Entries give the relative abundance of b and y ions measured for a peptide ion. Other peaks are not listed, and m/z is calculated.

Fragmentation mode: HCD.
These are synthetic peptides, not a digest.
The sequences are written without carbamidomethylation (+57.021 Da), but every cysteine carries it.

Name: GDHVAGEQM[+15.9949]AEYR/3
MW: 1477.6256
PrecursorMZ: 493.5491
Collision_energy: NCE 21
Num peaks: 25
175.119 5 y1
269.635 5 y4^2
310.115 3 b3
333.646 10 b7^2
338.182 21 y2
343.152 24 y5^2
397.675 34 b8^2
407.182 22 y6^2
409.183 9 b4
467.225 52 y3
471.193 67 b9^2
471.703 24 y7^2
480.220 15 b5
500.214 4 y8^2
506.711 14 b10^2
535.732 4 y9^2
537.242 8 b6
538.262 100 y4
571.233 5 b11^2
585.266 2 y10^2
666.284 32 b7
685.297 40 y5
794.343 23 b8
813.356 3 y6
941.378 2 b9

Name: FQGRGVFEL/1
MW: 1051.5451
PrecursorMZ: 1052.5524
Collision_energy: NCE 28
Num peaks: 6
276.134 9 b2
489.257 57 b4
546.278 8 b5
777.425 12 y7
792.415 12 b7
921.458 100 b8

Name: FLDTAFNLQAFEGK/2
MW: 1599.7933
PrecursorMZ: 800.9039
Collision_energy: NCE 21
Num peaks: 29
147.113 6 y1
204.134 66 y2
261.160 87 b2
333.177 51 y3
376.187 72 b3
477.234 39 b4
480.245 49 y4
527.272 2 y9^2
548.271 68 b5
551.282 58 y5
562.790 3 y10^2
613.314 4 y11^2
670.828 14 y12^2
679.341 46 y6
695.340 21 b6
727.370 7 y13^2
809.383 9 b7
906.468 59 y8
922.467 12 b8
1050.526 8 b9
1053.536 100 y9
1121.563 8 b10
1124.573 36 y10
1225.621 24 y11
1268.631 5 b11
1340.648 55 y12
1397.674 6 b12
1453.732 2 y13
1454.695 2 b13

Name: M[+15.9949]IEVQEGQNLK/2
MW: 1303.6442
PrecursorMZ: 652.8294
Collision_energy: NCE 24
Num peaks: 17
147.113 15 y1
260.197 12 y2
261.127 72 b2
374.240 17 y3
390.169 59 b3
489.238 21 b4
502.298 5 y4
559.320 31 y5
617.296 8 b5
688.362 31 y6
746.339 8 b6
816.421 56 y7
915.489 56 y8
931.419 5 b8
1044.532 100 y9
1157.616 5 y10
1158.546 4 b10

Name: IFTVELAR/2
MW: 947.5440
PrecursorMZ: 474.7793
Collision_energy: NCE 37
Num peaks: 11
175.119 24 y1
246.156 6 y2
261.160 15 b2
294.179 1 y5^2
359.240 24 y3
362.207 2 b3
488.283 32 y4
587.351 29 y5
590.318 1 b5
688.399 100 y6
835.467 31 y7

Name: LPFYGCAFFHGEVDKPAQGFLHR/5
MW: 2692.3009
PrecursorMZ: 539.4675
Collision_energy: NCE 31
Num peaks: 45
156.593 8 y2^2
175.119 45 y1
211.144 42 b2
213.135 8 y3^2
286.669 4 y4^2
309.172 36 y8^3
312.178 54 y2
315.180 5 y5^2
351.870 3 y9^3
358.213 27 b3
379.209 7 y6^2
414.727 11 y7^2
425.262 53 y3
463.254 100 y8^2
485.256 2 y13^3
521.276 12 b4
527.301 27 y9^2
530.943 78 y14^3
572.330 16 y4
578.297 8 b5
579.966 36 y15^3
628.988 43 y16^3
629.352 98 y5
634.349 12 y11^2
646.307 22 b17^3
652.667 64 y17^3
698.870 6 y12^2
706.011 26 y18^3
713.816 6 b12^2
725.018 80 y19^3
727.381 71 y13^2
738.328 9 b6
757.410 41 y6
779.372 37 y20^3
795.910 41 y14^2
809.365 8 b7
820.864 5 b14^2
828.448 29 y7
869.445 17 y15^2
925.500 54 y8
942.979 10 y16^2
956.433 4 b8
978.497 7 y17^2
1053.595 5 y9
1087.023 5 y19^2

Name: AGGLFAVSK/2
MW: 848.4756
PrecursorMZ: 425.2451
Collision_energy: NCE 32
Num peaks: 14
129.066 47 b2
147.113 16 y1
186.087 32 b3
234.145 72 y2
276.163 4 y5^2
299.171 9 b4
332.705 3 y6^2
333.213 37 y3
404.250 46 y4
446.240 18 b5
551.319 100 y5
664.403 12 y6
721.424 33 y7
778.446 52 y8

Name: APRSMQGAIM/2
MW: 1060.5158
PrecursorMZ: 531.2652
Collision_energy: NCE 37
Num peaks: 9
150.058 53 y1
263.142 17 y2
325.198 2 b3
364.679 8 b7^2
543.271 5 b5
671.329 12 b6
728.351 42 b7
799.388 100 b8
912.472 10 b9